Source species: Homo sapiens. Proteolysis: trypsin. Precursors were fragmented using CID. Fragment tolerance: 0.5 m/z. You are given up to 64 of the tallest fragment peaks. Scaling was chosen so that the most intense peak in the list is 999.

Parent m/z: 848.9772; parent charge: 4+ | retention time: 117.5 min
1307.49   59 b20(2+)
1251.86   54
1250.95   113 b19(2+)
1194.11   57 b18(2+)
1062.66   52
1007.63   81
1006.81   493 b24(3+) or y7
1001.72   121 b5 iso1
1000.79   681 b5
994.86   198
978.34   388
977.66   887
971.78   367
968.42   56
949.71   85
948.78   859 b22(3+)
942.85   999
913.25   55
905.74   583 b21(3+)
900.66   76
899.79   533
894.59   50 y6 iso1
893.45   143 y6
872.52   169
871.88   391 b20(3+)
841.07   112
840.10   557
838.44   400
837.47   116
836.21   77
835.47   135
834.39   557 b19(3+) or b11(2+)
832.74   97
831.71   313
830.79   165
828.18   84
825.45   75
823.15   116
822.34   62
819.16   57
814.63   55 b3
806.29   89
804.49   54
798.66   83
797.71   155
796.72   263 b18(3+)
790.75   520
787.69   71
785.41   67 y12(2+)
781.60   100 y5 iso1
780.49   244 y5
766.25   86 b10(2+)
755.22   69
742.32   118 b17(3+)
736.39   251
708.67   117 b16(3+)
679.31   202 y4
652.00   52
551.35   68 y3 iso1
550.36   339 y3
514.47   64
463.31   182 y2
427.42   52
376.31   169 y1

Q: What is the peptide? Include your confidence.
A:
  (+229.16)-K(+229.16)LNVSSDTVQHGVEGLTYLLTESSK(+229.16), firm, 99%

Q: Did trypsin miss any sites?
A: 1 in total, after K1.

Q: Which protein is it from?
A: COMM domain-containing protein 2 (COMMD2, Q86X83), residues 50 to 74.

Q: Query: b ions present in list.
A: b3, b5, b10, b16, b17, b18, b19, b20, b21 and b22.